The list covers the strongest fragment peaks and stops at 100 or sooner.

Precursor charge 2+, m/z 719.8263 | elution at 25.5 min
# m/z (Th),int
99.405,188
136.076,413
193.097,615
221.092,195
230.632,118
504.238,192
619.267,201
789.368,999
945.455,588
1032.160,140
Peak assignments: y5 504.238, y6 619.267, y8 789.368, y10 945.455, b2 221.092, a2 193.097, imm Y 136.076
First choice: GYDSAGVGIDGGNEK (0.90)
Elemental formula: C59H91N17O25
Theoretical neutral mass: 1437.6372 Da
Mass error: +0.6 ppm
Neutral mass: 1437.638 Da
Order not fixed by the main ion series: G1-Y2, D3-A5, G6-V7, G8-I9, G11-K15

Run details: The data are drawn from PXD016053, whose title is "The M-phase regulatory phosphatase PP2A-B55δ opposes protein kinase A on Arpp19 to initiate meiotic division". Species sampled: Xenopus laevis. The digesting enzyme was trypsin. These spectra were measured on Q Exactive Plus.